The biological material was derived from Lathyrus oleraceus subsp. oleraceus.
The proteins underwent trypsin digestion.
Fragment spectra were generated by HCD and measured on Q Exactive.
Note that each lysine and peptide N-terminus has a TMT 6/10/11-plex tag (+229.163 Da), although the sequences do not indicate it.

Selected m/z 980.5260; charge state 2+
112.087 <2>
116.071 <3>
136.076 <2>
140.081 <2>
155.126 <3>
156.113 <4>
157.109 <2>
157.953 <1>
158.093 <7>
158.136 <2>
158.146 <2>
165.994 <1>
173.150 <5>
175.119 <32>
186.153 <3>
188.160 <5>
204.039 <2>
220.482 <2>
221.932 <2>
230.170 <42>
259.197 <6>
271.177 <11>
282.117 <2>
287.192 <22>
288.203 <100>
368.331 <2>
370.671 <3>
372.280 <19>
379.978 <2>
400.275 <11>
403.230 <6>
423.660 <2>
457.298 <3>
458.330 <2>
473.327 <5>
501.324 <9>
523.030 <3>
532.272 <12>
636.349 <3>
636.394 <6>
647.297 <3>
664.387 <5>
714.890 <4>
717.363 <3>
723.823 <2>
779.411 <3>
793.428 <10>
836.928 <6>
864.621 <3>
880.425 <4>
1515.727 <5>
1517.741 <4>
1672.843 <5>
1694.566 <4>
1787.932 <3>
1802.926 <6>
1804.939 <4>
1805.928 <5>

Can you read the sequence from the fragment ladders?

The neutral mass is 1959.037 Da for the 2+ precursor at m/z 980.5260.

y ions, from the C-terminus, starting at water plus a proton (19.018):
y1 175.119: +156.101 = R
y2 288.203: +113.084 = L/I
y3 403.230: +115.027 = D
y4 532.272: +129.042 = E
y5 647.297: +115.025 = D
MH+ - last y ion: 1312.75 = a gap (residues unknown)

Reading the b ions from the N-terminus, with a proton (1.007) as the start:
b1 287.192: +286.185 = G with the terminal +229.16
b2 400.275: +113.083 = L/I
b3 501.324: +101.049 = T
b4 664.387: +163.063 = Y
b5 793.428: +129.041 = E
b? 1672.843: +879.415 = a gap (residues unknown)
Step from the final b ion to the whole peptide (MH+ - H2O): 269.19 = perhaps L/I + R (order unknown)

Across the two ladders, b 793.428 to the complement of y 647.297: 520.33 = perhaps K(+229.16) + Y (order unknown)

These singly charged ions give only part of the sequence: GLTYE[520.33]DEDLR. Leu and Ile weigh the same, so both are written L.

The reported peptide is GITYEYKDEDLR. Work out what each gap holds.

Gap 520.33 -> YK[TMT6plex] (520.321)
Peptide mass: 1959.036 Da (calculated).

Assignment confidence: firm
Peak labels:
112.09,immonium R-NH3
136.08,immonium Y
157.11,y1-H2O
158.09,y1-NH3
175.12,y1
230.17,cleaved tag
259.20,a1
271.18,y2-NH3
287.19,b1
288.20,y2
372.28,a2
400.28,b2
403.23,y3
473.33,a3
501.32,b3
532.27,y4
636.39,a4
647.30,y5
664.39,b4
714.89,b8²⁺
717.36,int(KDED)
779.41,b9²⁺
793.43,b5
836.93,b10²⁺
1672.84,b10